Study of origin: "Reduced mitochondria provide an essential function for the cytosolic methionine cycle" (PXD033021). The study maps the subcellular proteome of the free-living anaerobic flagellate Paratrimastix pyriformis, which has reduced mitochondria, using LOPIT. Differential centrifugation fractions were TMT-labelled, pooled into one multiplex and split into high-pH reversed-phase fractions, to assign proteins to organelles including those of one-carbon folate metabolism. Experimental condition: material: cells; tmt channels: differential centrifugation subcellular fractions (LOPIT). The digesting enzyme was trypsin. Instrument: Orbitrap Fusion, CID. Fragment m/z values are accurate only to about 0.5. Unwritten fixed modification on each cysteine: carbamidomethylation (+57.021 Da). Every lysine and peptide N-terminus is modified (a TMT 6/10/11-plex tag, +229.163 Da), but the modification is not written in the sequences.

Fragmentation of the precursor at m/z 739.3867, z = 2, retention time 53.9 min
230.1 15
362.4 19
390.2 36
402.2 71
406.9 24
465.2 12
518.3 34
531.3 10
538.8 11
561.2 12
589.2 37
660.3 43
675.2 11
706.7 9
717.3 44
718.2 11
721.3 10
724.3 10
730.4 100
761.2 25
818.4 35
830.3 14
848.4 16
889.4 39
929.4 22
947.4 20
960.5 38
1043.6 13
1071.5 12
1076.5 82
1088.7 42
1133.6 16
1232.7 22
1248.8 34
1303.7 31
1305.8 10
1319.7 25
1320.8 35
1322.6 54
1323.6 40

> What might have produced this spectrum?
#1 CQAATSVEGVAR (near certain, 99%)

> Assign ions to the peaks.
- 730.4: p-18^2
- 1076.5: b8
- 402.2: y4
- 717.3: y7
- 660.3: b4
- 1088.7: y11
- 889.4: y9
- 960.5: y10
- 589.2: b3
- 390.2: b1
- 818.4: y8
- 518.3: b2
- 1303.7: b11
- 761.2: b5
- 1232.7: b10
- 929.4: b7-18
- 947.4: b7
- 1133.6: b9
- 848.4: b6
- 830.3: b6-18
- 561.2: a3
- 1071.5: y11-17
- 718.2: y7 M+1
- 531.3: y5

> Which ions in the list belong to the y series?
y4, y5, y7, y8, y9, y10 and y11.

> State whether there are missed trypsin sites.
There are none.

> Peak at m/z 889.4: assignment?
m/z 889.4, ion y9, the last 9 residues (ATSVEGVAR), charge 1+.